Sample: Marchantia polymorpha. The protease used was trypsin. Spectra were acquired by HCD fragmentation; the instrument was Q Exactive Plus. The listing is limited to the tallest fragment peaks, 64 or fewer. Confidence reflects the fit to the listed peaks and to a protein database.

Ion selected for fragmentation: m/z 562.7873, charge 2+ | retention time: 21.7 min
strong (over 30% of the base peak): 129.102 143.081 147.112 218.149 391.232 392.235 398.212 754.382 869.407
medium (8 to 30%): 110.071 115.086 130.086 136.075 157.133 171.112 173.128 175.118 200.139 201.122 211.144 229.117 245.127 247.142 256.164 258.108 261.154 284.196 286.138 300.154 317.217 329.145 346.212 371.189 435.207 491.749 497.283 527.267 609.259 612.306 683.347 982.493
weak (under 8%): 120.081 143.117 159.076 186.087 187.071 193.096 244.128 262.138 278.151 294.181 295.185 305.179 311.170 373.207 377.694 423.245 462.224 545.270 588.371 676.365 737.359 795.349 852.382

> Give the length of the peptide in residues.
Length: 11 residues.

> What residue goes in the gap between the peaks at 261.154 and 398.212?
The distance between the peaks is 137.058, which fits the residue mass of histidine (H), 137.059.

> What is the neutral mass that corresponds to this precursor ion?
1123.560 Da, calculated as (m/z − 1.00728) × 2.

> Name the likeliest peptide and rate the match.
AAIDAADVHNK (prob. 0.99)

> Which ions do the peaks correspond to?
110.071 immonium H, 115.086 a2, 129.102 y1-H2O, 130.086 y1-NH3, 143.081 b2, 147.112 y1, 159.076 internal-DA-CO, 187.071 internal-DA, 201.122 internal-ID-CO, 229.117 internal-ID, 244.128 y2-NH3, 256.164 b3, 258.108 internal-DAA, 261.154 y2, 286.138 internal-ADV, 300.154 internal-AID, 371.189 b4, 377.694 y7(2+), 398.212 y3, 435.207 y8(2+), 491.749 y9(2+), 497.283 y4, 527.267 y10(2+), 612.306 y5, 683.347 y6, 737.359 y7-NH3, 754.382 y7, 852.382 y8-NH3, 869.407 y8, 982.493 y9

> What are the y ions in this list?
y1, y2, y3, y4, y5, y6, y7, y8, y9 and y10.

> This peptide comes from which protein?
Large ribosomal subunit protein eL14 domain-containing protein (AXG93_1333s1040, A0A176WRL1), residues 73 to 83.

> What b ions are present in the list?
b2, b3 and b4.

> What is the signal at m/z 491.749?
m/z: 491.749 | Ion: y9(2+) | Description: the last 9 residues (IDAADVHNK), charge 2+